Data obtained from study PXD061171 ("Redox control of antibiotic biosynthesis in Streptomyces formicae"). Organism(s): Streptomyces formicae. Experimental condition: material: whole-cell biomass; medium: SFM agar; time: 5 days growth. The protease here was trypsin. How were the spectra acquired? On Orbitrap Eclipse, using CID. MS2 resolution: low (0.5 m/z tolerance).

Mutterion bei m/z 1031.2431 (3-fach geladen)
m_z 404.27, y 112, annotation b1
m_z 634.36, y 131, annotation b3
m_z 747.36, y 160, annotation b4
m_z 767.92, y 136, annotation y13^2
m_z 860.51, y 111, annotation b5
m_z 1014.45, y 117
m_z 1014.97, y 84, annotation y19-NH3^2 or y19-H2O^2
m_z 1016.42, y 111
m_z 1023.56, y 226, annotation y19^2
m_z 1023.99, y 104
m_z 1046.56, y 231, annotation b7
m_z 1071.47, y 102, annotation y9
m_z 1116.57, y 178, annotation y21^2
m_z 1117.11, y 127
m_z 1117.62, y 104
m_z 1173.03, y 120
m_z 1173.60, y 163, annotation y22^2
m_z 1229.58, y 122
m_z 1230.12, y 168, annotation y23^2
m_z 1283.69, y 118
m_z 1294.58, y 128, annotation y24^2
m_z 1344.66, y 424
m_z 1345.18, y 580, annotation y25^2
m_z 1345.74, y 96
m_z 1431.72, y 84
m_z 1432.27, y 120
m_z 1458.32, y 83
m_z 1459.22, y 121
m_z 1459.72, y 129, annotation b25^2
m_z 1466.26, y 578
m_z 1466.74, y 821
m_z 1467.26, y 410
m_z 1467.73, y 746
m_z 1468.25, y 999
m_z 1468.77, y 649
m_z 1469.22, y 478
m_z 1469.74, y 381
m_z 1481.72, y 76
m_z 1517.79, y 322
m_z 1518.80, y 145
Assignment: [+304.2071]-VTELLADAAAGQLPPLRPYYSLTTAR (probable, 90%)
Chemical formula: C134[13C]7H228N34[15N]2O41
Precursor mass error: +1.2 ppm
Cleavages seen: 9 of 25
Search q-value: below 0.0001
From protein: Uncharacterized protein (KY5_4996, A0A291QEV6)
Residues the ladder does not order: A6-D7, A8-L13, P14-R17, P18-A25